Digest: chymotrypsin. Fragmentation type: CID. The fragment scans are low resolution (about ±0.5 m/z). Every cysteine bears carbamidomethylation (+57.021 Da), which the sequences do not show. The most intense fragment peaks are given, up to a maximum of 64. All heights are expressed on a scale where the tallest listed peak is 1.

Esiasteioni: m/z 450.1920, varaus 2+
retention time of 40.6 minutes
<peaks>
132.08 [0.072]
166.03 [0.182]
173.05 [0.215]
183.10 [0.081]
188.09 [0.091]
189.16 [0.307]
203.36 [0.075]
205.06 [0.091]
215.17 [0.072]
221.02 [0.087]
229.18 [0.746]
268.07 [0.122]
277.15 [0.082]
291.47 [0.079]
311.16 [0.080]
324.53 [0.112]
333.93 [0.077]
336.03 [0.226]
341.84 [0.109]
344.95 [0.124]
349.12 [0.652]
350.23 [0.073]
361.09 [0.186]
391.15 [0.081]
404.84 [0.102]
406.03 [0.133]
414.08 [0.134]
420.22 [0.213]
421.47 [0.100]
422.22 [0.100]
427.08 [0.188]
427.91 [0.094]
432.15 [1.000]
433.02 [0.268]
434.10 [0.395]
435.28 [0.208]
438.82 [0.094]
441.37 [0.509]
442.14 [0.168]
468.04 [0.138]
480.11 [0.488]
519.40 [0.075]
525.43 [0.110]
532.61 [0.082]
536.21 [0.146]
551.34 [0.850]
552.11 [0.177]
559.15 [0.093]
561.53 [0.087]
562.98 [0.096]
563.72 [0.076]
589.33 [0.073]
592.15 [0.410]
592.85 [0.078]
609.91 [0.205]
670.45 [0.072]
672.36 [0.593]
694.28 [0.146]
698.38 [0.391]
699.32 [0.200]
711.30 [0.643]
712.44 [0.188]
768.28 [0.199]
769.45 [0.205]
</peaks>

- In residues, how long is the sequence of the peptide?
  7 amino acid residues.

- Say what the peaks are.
  132.08,y1
189.16,y2
349.12,y3
480.11,y4
420.22,b3
551.34,b4
711.30,b5
768.28,b6
694.28,b5-NH3
441.37,parent-H2O++
350.23,y3 isotope
712.44,b5 isotope

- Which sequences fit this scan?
  1) YQQMCGL	0.95

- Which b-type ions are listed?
  b3, b4, b5 and b6.

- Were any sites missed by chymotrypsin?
  1: after Y1.